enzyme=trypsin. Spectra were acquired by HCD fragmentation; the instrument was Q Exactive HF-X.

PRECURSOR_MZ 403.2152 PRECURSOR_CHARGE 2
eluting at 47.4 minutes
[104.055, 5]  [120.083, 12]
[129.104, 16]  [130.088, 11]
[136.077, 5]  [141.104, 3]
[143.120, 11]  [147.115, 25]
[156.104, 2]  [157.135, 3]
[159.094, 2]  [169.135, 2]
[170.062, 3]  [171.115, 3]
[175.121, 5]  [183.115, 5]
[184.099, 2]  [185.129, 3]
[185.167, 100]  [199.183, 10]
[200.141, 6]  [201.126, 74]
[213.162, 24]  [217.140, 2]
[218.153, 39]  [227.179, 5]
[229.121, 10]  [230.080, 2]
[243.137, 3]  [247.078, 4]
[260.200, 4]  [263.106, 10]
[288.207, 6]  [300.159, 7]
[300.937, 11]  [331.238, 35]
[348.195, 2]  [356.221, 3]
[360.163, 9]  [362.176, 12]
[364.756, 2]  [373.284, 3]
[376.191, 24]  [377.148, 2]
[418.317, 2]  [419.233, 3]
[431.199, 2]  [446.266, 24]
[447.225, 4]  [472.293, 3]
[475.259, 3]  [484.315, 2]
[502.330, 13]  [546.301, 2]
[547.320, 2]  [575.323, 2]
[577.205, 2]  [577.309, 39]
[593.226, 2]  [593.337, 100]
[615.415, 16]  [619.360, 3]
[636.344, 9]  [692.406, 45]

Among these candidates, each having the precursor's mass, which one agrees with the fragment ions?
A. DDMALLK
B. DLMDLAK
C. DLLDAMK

B

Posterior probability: 99%
Identified fragments:
- 147.115: y1 +K
- 218.153: y2 +A
- 331.238: y3 +L
- 446.266: y4 +D
- 577.309: y5 +M
- 229.121: b2 +DL
- 360.163: b3 +M
- 129.104: y1-H2O
- 130.088: y1-NH3
- 200.141: y2-H2O
- 201.126: a2
- 300.159: DLA internal
- 431.199: MDLA internal
- 104.055: imm M